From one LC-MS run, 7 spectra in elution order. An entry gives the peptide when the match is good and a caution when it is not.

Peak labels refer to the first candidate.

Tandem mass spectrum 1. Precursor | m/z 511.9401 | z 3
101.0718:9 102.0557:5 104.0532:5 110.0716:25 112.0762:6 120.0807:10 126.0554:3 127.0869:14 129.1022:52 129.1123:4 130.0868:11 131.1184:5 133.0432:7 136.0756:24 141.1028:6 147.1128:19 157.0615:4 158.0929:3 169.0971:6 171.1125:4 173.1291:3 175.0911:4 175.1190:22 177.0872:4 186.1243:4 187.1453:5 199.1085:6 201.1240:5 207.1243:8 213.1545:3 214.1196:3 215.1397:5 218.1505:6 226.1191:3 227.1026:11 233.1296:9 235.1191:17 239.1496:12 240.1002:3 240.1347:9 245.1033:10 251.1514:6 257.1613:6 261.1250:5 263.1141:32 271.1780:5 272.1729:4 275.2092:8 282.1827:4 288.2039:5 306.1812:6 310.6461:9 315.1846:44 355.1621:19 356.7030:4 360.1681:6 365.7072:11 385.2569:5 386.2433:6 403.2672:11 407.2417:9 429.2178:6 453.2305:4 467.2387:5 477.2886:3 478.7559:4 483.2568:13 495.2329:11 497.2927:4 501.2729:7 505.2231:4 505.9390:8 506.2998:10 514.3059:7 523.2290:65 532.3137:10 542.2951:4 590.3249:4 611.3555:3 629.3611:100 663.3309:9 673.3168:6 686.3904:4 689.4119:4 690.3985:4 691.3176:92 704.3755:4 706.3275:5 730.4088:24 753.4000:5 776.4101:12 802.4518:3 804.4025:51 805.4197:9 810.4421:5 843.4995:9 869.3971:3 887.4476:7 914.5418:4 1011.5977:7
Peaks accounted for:
| m/z | ion |
|---|---|
| 629.3611 | y5 |
| 691.3176 | b6 |
| 523.2290 | b4 |
| 129.1022 | y1-H2O |
| 804.4025 | b7 |
| 315.1846 | y5(2+) |
| 263.1141 | b2 |
| 110.0716 | immonium H |
| 730.4088 | y6 |
| 136.0756 | immonium Y |
| 355.1621 | int PEQ |
| 147.1128 | y1 |
| 235.1191 | a2 |
| 483.2568 | int PEQK |
| 776.4101 | a7 |
| 130.0868 | y1-NH3 |
| 495.2329 | a4 |
| 365.7072 | y6(2+) |
| 403.2672 | y3 |
| 227.1026 | int PE |
| 506.2998 | y9(2+) |
| 245.1033 | b2-H2O |
| 532.3137 | y4 |
| 843.4995 | y7 |
| 101.0718 | immonium Q |
| 663.3309 | a6 |
| 310.6461 | b5(2+) |
| 233.1296 | int PY-CO |
| 505.9390 | p-H2O(3+) |
| 275.2092 | y2 |
| 514.3059 | y4-H2O |
| 1011.5977 | y9 |
| 887.4476 | b8-H2O |
| 199.1085 | int TP |
| 673.3168 | b6-H2O |
| 360.1681 | b3 |
| 306.1812 | y5-H2O(2+) |
| 141.1028 | int PA-CO |
| 257.1613 | int QK |
| 169.0971 | int PA |
| 386.2433 | y3-NH3 |
| 102.0557 | immonium E |
| 385.2569 | y3-H2O |
| 261.1250 | int PY |
| 187.1453 | int LT-CO |
| 215.1397 | int LT |
| 505.2231 | b4-H2O |
| 497.2927 | y9-H2O(2+) |
| 914.5418 | y8 |
| 171.1125 | int TP-CO |
| 542.2951 | int PYPAL |
| 453.2305 | b8(2+) |
| 282.1827 | int PAL |
| 356.7030 | y6-H2O(2+) |
| 126.0554 | b1 |
| 611.3555 | y5-H2O |
Best candidate: (fo)-PHPYPALTPEQKK
Confidence: good
Other candidates: none in contention
Monoisotopic mass: 1532.7987 Da; Intensity explained: 78%; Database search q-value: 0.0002; Organism: Mus musculus

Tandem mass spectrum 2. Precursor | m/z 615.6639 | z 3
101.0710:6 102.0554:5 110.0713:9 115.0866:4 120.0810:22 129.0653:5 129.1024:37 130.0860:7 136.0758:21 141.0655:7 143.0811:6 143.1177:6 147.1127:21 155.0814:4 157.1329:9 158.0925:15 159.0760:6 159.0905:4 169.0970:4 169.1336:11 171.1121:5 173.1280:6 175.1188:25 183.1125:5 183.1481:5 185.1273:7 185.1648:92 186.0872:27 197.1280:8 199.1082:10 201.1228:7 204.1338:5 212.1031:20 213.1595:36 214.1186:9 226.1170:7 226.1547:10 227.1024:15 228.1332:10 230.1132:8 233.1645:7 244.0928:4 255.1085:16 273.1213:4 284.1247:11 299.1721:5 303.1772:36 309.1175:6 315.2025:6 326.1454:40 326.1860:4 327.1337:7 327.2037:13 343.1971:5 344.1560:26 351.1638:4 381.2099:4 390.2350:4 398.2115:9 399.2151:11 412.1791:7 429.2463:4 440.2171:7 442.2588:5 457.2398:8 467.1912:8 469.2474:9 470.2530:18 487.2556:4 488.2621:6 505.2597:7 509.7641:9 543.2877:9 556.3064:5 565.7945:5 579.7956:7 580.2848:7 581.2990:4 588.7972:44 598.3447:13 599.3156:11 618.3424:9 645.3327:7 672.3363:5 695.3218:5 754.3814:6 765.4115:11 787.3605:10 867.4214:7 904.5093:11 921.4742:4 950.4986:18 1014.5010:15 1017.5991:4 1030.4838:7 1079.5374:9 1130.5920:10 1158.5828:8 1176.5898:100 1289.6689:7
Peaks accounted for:
| m/z | ion |
|---|---|
| 1176.5898 | y10 |
| 185.1648 | a2 |
| 588.7972 | y10(2+) |
| 129.1024 | y1-H2O |
| 213.1595 | b2 |
| 344.1560 | int NASA |
| 120.0810 | immonium F |
| 147.1127 | y1 |
| 212.1031 | int ASA-H2O |
| 950.4986 | y8 |
| 255.1085 | int NAS-H2O |
| 327.2037 | b3 |
| 284.1247 | int PEG |
| 765.4115 | y6 |
| 1079.5374 | y9 |
| 618.3424 | y5 |
| 1158.5828 | y10-H2O |
| 230.1132 | int ASA |
| 130.0860 | y1-NH3 |
| 580.2848 | y10-NH3(2+) |
| 645.3327 | y11(2+) |
| 505.2597 | y4 |
| 579.7956 | y10-H2O(2+) |
| 1289.6689 | y11 |
| 412.1791 | int PEGQ |
| 101.0710 | immonium Q |
| 672.3363 | y12-NH3(2+) |
| 556.3064 | b6 |
| 102.0554 | immonium E |
| 299.1721 | int LNA |
| 343.1971 | int ASAI |
| 390.2350 | y3 |
| 273.1213 | int NAS |
| 381.2099 | b4-NH3 |
| 487.2556 | y4-H2O |
Best candidate: VLNASAIPEGQFIDS(fo)KK
Confidence: good
Other candidates: VLNASAIPEGQFIDSK(fo)K, speculative
The site of the modification is ambiguous.
Monoisotopic mass: 1843.9680 Da; Intensity explained: 50%; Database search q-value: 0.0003

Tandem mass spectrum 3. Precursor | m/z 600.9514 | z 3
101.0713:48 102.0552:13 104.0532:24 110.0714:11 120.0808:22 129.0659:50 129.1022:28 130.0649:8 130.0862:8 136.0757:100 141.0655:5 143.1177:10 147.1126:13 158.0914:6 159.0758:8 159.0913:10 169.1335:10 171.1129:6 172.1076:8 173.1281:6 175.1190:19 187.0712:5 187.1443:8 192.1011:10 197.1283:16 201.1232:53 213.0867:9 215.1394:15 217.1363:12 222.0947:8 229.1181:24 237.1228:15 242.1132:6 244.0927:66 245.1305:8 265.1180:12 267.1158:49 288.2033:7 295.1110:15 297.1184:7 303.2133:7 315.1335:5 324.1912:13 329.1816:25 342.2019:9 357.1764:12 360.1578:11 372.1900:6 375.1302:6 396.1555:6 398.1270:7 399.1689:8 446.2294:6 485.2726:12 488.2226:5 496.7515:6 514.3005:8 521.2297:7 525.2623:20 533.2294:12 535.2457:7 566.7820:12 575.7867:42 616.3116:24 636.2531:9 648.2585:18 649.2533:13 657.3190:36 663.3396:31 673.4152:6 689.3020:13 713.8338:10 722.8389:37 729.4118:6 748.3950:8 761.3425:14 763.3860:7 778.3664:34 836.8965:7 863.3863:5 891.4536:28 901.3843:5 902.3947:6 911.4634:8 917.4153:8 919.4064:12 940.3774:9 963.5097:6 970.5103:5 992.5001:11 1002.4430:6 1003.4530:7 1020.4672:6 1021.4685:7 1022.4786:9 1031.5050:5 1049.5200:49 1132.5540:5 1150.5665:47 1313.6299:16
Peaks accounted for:
| m/z | ion |
|---|---|
| 136.0757 | immonium Y |
| 244.0927 | b3 |
| 201.1232 | int DI-CO |
| 129.0659 | b2 |
| 267.1158 | int MY-CO |
| 1049.5200 | y8 |
| 101.0713 | a2 |
| 1150.5665 | y9 |
| 575.7867 | y9(2+) |
| 722.8389 | y11(2+) |
| 657.3190 | y10(2+) |
| 778.3664 | y5 |
| 663.3396 | y4 |
| 129.1022 | y1-H2O |
| 891.4536 | y6 |
| 329.1816 | a4 |
| 104.0532 | immonium M |
| 229.1181 | int DI |
| 525.2623 | y8(2+) |
| 197.1283 | int TL-H2O |
| 1313.6299 | y10 |
| 237.1228 | int YT-CO |
| 215.1394 | int TL |
| 295.1110 | int MY |
| 761.3425 | y5-NH3 |
| 147.1126 | y1 |
| 217.1363 | int IM-CO |
| 566.7820 | y9-H2O(2+) |
| 265.1180 | int YT |
| 357.1764 | b4 |
| 992.5001 | y7 |
| 360.1578 | int DIM |
| 713.8338 | y11-H2O(2+) |
| 159.0913 | immonium W |
| 187.1443 | int TL-CO |
| 159.0758 | int TG |
| 130.0862 | y1-NH3 |
| 245.1305 | int IM |
| 836.8965 | y13(2+) |
| 303.2133 | y2 |
| 396.1555 | int MYT |
| 496.7515 | y7(2+) |
| 446.2294 | y6(2+) |
| 1031.5050 | y8-H2O |
| 488.2226 | b5 |
| 141.0655 | int TG-H2O |
| 187.0712 | int AD |
| 1132.5540 | y9-H2O |
Best candidate: GADIMYTGTLDC(pam)WRK
Confidence: fair
Other candidates: none in contention

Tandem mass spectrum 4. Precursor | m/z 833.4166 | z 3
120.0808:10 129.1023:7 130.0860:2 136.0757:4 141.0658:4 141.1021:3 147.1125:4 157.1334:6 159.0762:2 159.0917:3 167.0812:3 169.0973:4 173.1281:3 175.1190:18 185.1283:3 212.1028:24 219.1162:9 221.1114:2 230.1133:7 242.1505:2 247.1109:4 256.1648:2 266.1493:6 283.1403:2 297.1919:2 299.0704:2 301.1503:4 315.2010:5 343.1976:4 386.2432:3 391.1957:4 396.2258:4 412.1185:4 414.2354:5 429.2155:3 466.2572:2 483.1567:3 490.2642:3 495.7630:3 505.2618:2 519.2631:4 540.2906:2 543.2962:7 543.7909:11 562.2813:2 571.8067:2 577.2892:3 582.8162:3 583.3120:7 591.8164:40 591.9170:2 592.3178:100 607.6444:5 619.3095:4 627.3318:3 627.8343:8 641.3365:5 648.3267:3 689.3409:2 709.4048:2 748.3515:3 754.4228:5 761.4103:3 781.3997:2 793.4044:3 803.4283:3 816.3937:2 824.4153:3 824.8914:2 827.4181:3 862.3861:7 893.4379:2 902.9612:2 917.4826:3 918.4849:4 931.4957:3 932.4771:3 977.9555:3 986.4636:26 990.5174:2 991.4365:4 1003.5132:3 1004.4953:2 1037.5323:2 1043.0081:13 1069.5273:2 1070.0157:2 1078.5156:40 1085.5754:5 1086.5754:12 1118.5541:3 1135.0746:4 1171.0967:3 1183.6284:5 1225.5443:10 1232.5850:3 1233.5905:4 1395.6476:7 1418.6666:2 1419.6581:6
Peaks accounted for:
| m/z | ion |
|---|---|
| 1078.5156 | y18(2+) |
| 986.4636 | y16(2+) |
| 212.1028 | b3-H2O |
| 175.1190 | y1 |
| 1043.0081 | y17(2+) |
| 1086.5754 | b10-NH3 |
| 543.7909 | b10-NH3(2+) |
| 1225.5443 | y10 |
| 120.0808 | immonium F |
| 543.2962 | b10-H2O(2+) |
| 230.1133 | b3 |
| 862.3861 | y7 |
| 1395.6476 | y12 |
| 157.1334 | int AI-CO |
| 414.2354 | b5 |
| 315.2010 | a4 |
| 1085.5754 | b10-H2O |
| 619.3095 | y5 |
| 991.4365 | y8 |
| 1135.0746 | y19(2+) |
| 141.0658 | b2-H2O |
| 343.1976 | b4 |
| 301.1503 | y5-H2O(2+) |
| 391.1957 | y3 |
| 396.2258 | b5-H2O |
| 490.2642 | y4 |
| 748.3515 | y6 |
| 185.1283 | int AI |
| 495.7630 | b9(2+) |
| 977.9555 | y16-NH3(2+) |
| 827.4181 | p-H2O(3+) |
| 824.4153 | y14-NH3(2+) |
| 577.2892 | int IC(triox)RR |
| 386.2432 | a5 |
| 990.5174 | b9 |
| 159.0762 | b2 |
| 1069.5273 | y18-H2O(2+) |
| 571.8067 | b11-H2O(2+) |
| 1070.0157 | y18-NH3(2+) |
| 816.3937 | b8-H2O |
| 256.1648 | int AIA |
Best candidate: GTAIAIC(triox)RRIGIFSENEEVTDR
Confidence: good
Other candidates: none in contention
Monoisotopic mass: 2497.2231 Da; Intensity explained: 46%; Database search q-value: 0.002; Organism: Mus musculus

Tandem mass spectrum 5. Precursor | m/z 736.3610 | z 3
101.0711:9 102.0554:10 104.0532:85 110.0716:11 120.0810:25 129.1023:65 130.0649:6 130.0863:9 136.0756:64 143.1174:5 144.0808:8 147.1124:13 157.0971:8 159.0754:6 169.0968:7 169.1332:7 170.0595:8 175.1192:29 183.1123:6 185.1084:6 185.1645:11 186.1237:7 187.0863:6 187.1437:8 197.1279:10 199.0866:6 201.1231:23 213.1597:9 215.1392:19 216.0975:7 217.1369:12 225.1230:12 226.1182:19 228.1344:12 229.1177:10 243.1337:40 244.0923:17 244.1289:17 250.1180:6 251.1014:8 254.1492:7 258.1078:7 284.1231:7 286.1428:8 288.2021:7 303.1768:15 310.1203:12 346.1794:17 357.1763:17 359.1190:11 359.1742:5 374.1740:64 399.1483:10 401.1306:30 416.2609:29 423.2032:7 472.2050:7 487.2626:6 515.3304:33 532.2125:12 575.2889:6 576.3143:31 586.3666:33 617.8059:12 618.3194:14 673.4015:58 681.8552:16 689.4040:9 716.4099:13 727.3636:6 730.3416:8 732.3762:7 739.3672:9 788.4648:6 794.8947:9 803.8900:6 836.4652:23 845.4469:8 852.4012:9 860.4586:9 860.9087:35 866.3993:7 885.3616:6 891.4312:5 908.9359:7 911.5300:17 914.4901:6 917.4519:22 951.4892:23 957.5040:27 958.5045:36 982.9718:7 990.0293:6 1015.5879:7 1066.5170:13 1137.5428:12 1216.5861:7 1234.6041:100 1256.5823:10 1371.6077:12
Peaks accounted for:
| m/z | ion |
|---|---|
| 1234.6041 | y11 |
| 104.0532 | immonium M |
| 136.0756 | immonium Y |
| 374.1740 | b3 |
| 673.4015 | y6 |
| 243.1337 | b2 |
| 860.9087 | y15(2+) |
| 515.3304 | y4 |
| 586.3666 | y5 |
| 416.2609 | y3 |
| 175.1192 | y1 |
| 836.4652 | y7 |
| 951.4892 | y8 |
| 917.4519 | y16(2+) |
| 215.1392 | a2 |
| 357.1763 | int LNE |
| 244.0923 | int NE |
| 244.1289 | int DK |
| 346.1794 | a3 |
| 681.8552 | y12(2+) |
| 303.1768 | y2 |
| 1066.5170 | y9 |
| 617.8059 | y11(2+) |
| 225.1230 | b2-H2O |
| 1371.6077 | b12 |
| 228.1344 | int LN |
| 1137.5428 | y10 |
| 185.1645 | int VL-CO |
| 359.1190 | int NED |
| 102.0554 | a1 |
| 1256.5823 | b11 |
| 399.1483 | int PADD |
| 852.4012 | y15-NH3(2+) |
| 739.3672 | y13(2+) |
| 101.0711 | immonium Q |
| 213.1597 | int VL |
| 730.3416 | b6 |
| 251.1014 | int YS |
| 982.9718 | y17(2+) |
| 472.2050 | int LNED |
| 1216.5861 | y11-H2O |
| 908.9359 | y16-NH3(2+) |
| 284.1231 | int PAD |
| 216.0975 | int NE-CO |
| 169.0968 | int PA |
| 803.8900 | y14(2+) |
| 487.2626 | b4 |
| 159.0754 | int SA |
| 359.1742 | int MLN |
Best candidate: (fo)-TLMLNEDKPADDYSAVLQR
Confidence: fair
Other candidates: T(fo)LMLNEDKPADDYSAVLQR, speculative
The site of the modification is ambiguous.
Organism: Mus musculus

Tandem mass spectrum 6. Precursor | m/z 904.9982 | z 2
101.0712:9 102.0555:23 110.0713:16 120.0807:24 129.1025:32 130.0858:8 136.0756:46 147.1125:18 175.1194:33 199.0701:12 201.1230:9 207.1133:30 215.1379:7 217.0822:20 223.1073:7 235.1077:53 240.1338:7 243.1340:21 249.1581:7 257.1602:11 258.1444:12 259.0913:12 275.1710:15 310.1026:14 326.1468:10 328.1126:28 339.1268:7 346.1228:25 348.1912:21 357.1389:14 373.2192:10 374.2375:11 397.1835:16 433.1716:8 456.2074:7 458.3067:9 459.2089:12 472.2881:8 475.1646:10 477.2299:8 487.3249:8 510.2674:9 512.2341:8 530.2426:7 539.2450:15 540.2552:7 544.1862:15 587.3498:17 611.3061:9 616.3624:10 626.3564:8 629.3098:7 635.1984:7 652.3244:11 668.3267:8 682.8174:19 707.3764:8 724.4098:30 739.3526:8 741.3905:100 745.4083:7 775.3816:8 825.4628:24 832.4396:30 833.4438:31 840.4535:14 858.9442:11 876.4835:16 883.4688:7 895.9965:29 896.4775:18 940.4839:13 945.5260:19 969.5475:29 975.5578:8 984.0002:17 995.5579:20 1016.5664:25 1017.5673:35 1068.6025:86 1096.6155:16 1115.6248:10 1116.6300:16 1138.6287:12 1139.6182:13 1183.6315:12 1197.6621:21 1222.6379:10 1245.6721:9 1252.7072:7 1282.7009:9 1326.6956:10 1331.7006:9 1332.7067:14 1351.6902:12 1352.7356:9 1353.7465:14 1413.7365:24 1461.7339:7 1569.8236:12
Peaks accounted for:
| m/z | ion |
|---|---|
| 741.3905 | b7 |
| 1068.6025 | y10 |
| 175.1194 | y1 |
| 895.9965 | p-H2O(2+) |
| 969.5475 | y9 |
| 102.0555 | immonium E |
| 896.4775 | p-NH3(2+) |
| 587.3498 | y5 |
| 397.1835 | b4-NH3 |
| 840.4535 | b8 |
| 1351.6902 | b13 |
| 1183.6315 | y11 |
| 326.1468 | b3-NH3 |
| 1222.6379 | b12 |
| 458.3067 | y4 |
| 510.2674 | b5-NH3 |
| 1282.7009 | y12 |
| 512.2341 | int PVGEE |
| 626.3564 | b6 |
Best candidate: (fo)-RTGAIVDVPVGEELLGR
Confidence: speculative
Other candidates: none in contention

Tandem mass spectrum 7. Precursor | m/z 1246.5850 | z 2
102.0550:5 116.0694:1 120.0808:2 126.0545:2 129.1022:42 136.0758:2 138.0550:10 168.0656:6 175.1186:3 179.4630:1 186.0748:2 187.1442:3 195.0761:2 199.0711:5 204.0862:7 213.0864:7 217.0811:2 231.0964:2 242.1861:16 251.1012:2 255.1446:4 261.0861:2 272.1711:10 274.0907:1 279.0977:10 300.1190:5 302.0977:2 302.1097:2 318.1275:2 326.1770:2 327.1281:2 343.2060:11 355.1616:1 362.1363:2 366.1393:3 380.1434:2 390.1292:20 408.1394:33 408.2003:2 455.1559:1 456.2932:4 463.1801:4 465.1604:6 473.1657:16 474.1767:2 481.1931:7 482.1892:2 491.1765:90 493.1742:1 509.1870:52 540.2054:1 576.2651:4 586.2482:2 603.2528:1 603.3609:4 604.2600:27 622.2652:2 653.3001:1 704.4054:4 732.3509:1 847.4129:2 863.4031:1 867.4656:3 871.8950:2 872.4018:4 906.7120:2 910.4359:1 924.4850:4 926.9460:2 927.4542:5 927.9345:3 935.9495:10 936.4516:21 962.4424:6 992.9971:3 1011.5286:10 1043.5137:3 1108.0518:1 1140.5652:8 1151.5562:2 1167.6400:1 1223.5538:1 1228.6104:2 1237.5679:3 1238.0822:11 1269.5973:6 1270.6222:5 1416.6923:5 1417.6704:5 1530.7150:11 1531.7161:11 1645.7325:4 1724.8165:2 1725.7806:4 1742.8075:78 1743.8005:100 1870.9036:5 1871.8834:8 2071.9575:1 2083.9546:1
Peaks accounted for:
| m/z | ion |
|---|---|
| 1743.8005 | y15 13C |
| 491.1765 | b4-H2O |
| 1742.8075 | y15 |
| 509.1870 | b4 |
| 408.1394 | b3 |
| 604.2600 | b5-H2O |
| 936.4516 | y16(2+) 13C |
| 390.1292 | b3-H2O |
| 242.1861 | int LK |
| 1531.7161 | y13 13C |
| 343.2060 | y3 |
| 1530.7150 | y13 |
| 1238.0822 | p-NH3(2+) |
| 935.9495 | y16(2+) |
| 272.1711 | y2 |
| 279.0977 | b2 |
| 1011.5286 | y9 |
| 1140.5652 | y10 |
| 481.1931 | a4 |
| 213.0864 | int PD |
| 1269.5973 | y11 |
| 962.4424 | b8 |
| 1416.6923 | y12 |
| 1870.9036 | y16 |
| 300.1190 | int SET-H2O |
| 199.0711 | int SE-H2O |
| 927.4542 | y16-NH3(2+) |
| 102.0550 | immonium E |
| 924.4850 | y8 |
| 872.4018 | y15(2+) 13C |
| 704.4054 | y6 |
| 255.1446 | y2-NH3 |
| 1725.7806 | y15-NH3 |
| 456.2932 | y4 |
| 1645.7325 | y14 |
| 603.3609 | y5 |
| 175.1186 | y1 |
| 1237.5679 | p-H2O(2+) |
| 867.4656 | y7 |
| 622.2652 | b5 |
| 847.4129 | b7 |
| 261.0861 | b2-H2O |
| 1724.8165 | y15-H2O |
| 318.1275 | int SET |
| 217.0811 | int SE |
| 871.8950 | y15(2+) |
| 136.0758 | immonium Y |
| 327.1281 | int PDN |
| 326.1770 | y3-NH3 |
| 380.1434 | a3 |
| 231.0964 | int ET |
| 120.0808 | immonium F |
| 251.1012 | a2 |
| 926.9460 | y16-H2O(2+) |
| 863.4031 | y15-NH3(2+) |
| 1223.5538 | b10 |
| 732.3509 | b6-H2O |
Best candidate: (fo)-YSETLKPDNFEESGYTFIAPR
Confidence: good
Other candidates: none in contention
Monoisotopic mass: 2491.1543 Da; Intensity explained: 79%; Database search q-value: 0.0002; Organism: Mus musculus

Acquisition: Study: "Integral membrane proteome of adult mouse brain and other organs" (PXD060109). The sample was sourced from Mus musculus. Sample conditions: genotype: wild type; material: skeletal muscle; extract: integral membrane fraction (carbonate-extracted); time: adult. Proteolytic enzyme: trypsin.